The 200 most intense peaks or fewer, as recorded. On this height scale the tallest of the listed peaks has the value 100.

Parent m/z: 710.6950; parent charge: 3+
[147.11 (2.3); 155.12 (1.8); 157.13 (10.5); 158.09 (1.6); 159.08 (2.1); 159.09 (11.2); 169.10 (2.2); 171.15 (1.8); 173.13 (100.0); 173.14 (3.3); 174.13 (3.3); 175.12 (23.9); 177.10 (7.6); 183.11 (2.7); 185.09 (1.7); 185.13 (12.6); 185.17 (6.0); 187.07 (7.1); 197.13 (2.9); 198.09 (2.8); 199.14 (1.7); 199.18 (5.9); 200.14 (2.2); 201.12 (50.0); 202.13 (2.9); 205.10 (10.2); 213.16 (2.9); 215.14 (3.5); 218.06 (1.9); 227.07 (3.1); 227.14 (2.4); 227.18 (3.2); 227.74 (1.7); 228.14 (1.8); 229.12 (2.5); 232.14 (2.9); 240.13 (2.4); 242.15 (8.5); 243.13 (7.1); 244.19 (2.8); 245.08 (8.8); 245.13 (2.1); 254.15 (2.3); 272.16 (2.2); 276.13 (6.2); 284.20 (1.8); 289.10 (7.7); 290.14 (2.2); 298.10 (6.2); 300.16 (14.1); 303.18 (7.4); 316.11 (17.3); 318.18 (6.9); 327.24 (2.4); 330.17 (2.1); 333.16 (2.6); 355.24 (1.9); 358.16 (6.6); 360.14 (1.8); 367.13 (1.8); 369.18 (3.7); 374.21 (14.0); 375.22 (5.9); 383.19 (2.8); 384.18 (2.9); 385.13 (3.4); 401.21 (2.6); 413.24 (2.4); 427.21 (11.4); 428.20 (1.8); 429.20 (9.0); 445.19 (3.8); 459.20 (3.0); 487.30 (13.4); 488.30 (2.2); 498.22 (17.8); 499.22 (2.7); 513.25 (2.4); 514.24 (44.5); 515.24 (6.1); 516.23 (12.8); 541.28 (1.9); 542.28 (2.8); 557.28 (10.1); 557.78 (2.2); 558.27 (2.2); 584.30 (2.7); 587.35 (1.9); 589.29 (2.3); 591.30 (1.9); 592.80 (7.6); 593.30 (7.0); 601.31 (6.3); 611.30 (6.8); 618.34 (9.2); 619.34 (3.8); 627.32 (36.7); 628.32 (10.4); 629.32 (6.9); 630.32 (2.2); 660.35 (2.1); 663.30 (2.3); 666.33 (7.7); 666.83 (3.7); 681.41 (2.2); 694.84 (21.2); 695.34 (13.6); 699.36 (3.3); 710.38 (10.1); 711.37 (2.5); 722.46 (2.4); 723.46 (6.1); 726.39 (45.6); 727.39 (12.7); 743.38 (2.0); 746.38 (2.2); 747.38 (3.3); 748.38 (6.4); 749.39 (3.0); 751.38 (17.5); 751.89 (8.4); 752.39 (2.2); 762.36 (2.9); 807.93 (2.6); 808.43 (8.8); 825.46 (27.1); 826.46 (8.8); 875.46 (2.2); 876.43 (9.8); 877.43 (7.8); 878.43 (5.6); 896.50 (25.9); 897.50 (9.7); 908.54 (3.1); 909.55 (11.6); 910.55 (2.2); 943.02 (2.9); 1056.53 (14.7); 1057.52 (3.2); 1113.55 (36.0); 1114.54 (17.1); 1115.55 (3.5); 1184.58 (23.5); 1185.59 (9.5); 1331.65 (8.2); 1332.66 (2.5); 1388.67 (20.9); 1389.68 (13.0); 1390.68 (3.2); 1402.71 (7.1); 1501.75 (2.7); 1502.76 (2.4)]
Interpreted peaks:
y1 +R 175.12
y2 +D 290.14
y3 +H 427.21
y4 +S 514.24
y5 +I 627.32
y6 +V 726.39
y7 +V 825.46
y7²⁺ 413.24
y8 +A 896.50
y9 +C[+57.0215] 1056.53
y10 +G 1113.55
y10²⁺ 557.28
y11 +A 1184.58
y11²⁺ 592.80
y12 +F 1331.65
y12²⁺ 666.33
y13 +G 1388.67
y13²⁺ 694.84
y14 +L 1501.75
y14²⁺ 751.38
y15²⁺ +L 807.93
b2 +SL 201.12
b3 +E 330.17
b4 +D 445.19
b5 +A 516.23
y1-NH3 158.09
y3-H2O²⁺ 205.10
y7-NH3 808.43
b2-H2O 183.11
b5-H2O 498.22
b6-H2O 611.30
a2 173.13
int(AL-CO) 157.13
int(DA-CO) 159.08
int(VV-CO) 171.15
int(AL) 185.13
int(VI-CO) 185.17
int(DA) 187.07
int(VV) 199.14
int(LL-CO) 199.18
int(VI) 213.16
int(LE-CO) 215.14
int(GC[+57.0215]) 218.06
int(ED-H2O) 227.07
int(LL) 227.18
int(LE) 243.13
int(ED) 245.08
int(GFA) 276.13
int(LLG) 284.20
int(AGC[+57.0215]) 289.10
int(EDA-H2O) 298.10
int(DAL) 300.16
int(EDA) 316.11
int(LGF) 318.18
int(GFAG) 333.16
int(ALLG) 355.24
int(LED) 358.16
int(AGC[+57.0215]A) 360.14
int(LEDA) 429.20
a2 isotope 174.13
b2 isotope 202.13
b5-H2O isotope 499.22
y4 isotope 515.24
y10²⁺ isotope 557.78
y11²⁺ isotope 593.30
y5 isotope 628.32
y5 2nd isotope 629.32
y5 3rd isotope 630.32
y12²⁺ isotope 666.83
y13²⁺ isotope 695.34
y6 isotope 727.39
y14²⁺ isotope 751.89
y14²⁺ 2nd isotope 752.39
y7 isotope 826.46
y8 isotope 897.50
y9 isotope 1057.52
y10 isotope 1114.54
y10 2nd isotope 1115.55
y11 isotope 1185.59
y12 isotope 1332.66
y13 isotope 1389.68
y13 2nd isotope 1390.68
Assignment: SLEDALLGFAGC[+57.0215]AVVISHDR
Certainty: almost certain, 99%
Calculated monoisotopic mass: 2129.0575 Da | Precursor error: +2.6 ppm | Share of listed intensity explained: 77% | Protein: Energy-dependent translational throttle protein EttA (mac1, Q1DEU5) | Position in protein: 485-504 | Organism: Myxococcus xanthus | Order taken from the database: S1-L2

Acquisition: Taxon: Myxococcus xanthus DK 1622. The sample: strain: DK1622 derivative. Digestion of the proteins employed trypsin. MS instrument: Q Exactive.